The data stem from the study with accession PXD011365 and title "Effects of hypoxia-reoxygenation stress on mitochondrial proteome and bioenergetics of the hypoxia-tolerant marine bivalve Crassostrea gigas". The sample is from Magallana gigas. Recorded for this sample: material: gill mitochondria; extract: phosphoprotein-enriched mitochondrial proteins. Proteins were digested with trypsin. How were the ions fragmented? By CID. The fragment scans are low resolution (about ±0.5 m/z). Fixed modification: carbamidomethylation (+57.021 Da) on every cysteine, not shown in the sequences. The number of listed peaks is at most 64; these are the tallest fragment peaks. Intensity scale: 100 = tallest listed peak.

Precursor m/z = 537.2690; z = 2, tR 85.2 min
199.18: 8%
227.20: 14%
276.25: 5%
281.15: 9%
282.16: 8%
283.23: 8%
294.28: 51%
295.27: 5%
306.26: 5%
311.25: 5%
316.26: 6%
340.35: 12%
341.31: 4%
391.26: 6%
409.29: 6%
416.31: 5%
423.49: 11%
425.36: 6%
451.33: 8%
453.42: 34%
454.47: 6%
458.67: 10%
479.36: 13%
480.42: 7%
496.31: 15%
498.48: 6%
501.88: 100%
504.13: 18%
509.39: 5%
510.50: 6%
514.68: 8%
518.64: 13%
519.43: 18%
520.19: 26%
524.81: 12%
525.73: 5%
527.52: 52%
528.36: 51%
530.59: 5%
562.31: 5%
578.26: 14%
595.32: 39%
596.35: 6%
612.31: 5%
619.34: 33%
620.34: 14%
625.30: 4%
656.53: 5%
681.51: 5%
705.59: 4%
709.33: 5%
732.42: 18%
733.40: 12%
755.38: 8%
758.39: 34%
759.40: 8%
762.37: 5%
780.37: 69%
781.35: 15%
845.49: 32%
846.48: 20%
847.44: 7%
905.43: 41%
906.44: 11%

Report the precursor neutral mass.
1072.523 Da, from (m/z − 1.00728) × 2.

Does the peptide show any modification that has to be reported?
Negative.

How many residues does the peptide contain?
Peptide length = 9 residues.

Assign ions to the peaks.
294.28 -> y2; 409.29 -> y3; 496.31 -> y4; 595.32 -> y5; 758.39 -> y6; 905.43 -> y7; 453.42 -> y7^2; 501.88 -> y8^2; 316.26 -> b3; 578.26 -> b5; 780.37 -> b7; 276.25 -> y2-H2O; 391.26 -> y3-H2O; 762.37 -> b7-H2O; 596.35 -> y5 iso1; 759.40 -> y6 iso1; 781.35 -> b7 iso1; 906.44 -> y7 iso1

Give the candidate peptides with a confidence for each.
APFYVSDFK (99%)

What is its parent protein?
Anion exchange protein (A0A8W8KXZ1), residues 483 to 491 (not unique: other genes encoding it, 2).

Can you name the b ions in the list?
b3, b5 and b7.

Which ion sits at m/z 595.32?
m/z 595.32 = y5; the last 5 residues (VSDFK), charge 1+.